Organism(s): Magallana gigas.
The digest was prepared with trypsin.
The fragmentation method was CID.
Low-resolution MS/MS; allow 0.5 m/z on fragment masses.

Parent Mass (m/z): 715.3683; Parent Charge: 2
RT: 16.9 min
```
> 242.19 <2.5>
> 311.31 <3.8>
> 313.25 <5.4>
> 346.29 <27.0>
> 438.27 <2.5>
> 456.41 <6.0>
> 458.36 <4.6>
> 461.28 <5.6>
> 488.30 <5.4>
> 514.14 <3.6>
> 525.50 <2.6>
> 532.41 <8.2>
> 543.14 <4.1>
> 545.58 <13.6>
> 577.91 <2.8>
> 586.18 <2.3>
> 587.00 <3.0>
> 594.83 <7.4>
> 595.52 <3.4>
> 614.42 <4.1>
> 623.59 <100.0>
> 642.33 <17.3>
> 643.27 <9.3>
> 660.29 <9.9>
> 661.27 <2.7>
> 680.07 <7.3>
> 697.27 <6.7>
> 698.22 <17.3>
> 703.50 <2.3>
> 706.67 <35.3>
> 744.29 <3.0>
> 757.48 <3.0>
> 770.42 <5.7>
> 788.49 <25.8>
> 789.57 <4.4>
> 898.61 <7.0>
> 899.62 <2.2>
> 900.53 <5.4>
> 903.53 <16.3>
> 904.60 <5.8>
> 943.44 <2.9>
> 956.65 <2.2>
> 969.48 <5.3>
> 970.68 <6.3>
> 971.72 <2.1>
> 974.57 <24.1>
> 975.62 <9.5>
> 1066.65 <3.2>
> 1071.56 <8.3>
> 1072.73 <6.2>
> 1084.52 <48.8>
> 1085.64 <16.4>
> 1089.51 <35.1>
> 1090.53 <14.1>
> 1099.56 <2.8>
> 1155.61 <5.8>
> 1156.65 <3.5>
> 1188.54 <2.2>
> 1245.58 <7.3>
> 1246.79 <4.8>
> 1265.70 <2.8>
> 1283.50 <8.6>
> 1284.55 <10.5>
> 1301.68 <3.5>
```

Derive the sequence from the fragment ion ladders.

Precursor m/z 715.3683 at 2+ works out to 1428.722 Da neutral mass.

y series, C-terminal residue first, counted from water plus a proton (19.018):
y 346.29: +327.27 = an unresolved gap
y 461.28: +114.99 = D
y 532.41: +71.13 = A
y 660.29: +127.88 = K/Q
y 788.49: +128.20 = K/Q
y 903.53: +115.04 = D
y 974.57: +71.04 = A
y 1089.51: +114.94 = D
y 1188.54: +99.03 = V
y 1245.58: +57.04 = G
Going from the last y ion to the whole peptide (MH+): 184.15 = perhaps A + L/I, or P + S (order unknown)

Series: b; read from: N-terminus; start: a proton (1.007):
b 242.19: +241.18 = perhaps K/Q + L/I (order unknown)
b 456.41: +214.22 = perhaps D + V, or L/I + T (order unknown)
b 642.33: +185.92 = perhaps W, or A + D, or E + G, or S + V (order unknown)
b 898.61: +256.28 = a gap consistent with K/Q + K/Q
b 969.48: +70.87 = A
b 1084.52: +115.04 = D
b 1155.61: +71.09 = A
Last b ion to MH+ minus water: 256.11 = a gap consistent with K/Q + K/Q

So far the sequence reads {184.15}GVDAD(K/Q)(K/Q)ADA{256.11}, with masses in place of the unread parts.

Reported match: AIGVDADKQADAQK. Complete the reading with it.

184.15 Da is AI, whose residues add up to 184.121.
256.11 Da is QK, whose residues add up to 256.154.
Whole peptide: calculated 1428.721 Da, measured 1428.722.

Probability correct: 99%
Assigned peaks:
ion	m/z
y3	346.29
y4	461.28
y5	532.41
y6	660.29
y7	788.49
y8	903.53
y9	974.57
y10	1089.51
y10^2	545.58
y11	1188.54
y11^2	594.83
y12	1245.58
y12^2	623.59
y13^2	680.07
b3	242.19
b5	456.41
b7	642.33
b9	898.61
b10	969.48
b11	1084.52
b12	1155.61
y10-18	1071.56
b5-18	438.27
b11-18	1066.65
b13-18	1265.70
a4	313.25
p-18^2	706.67
b7 iso1	643.27
y6 iso1	661.27
y7 iso1	789.57
b9 iso1	899.62
y8 iso1	904.60
y9 iso1	975.62
y10-18 iso1	1072.73
b11 iso1	1085.64
y10 iso1	1090.53
b12 iso1	1156.65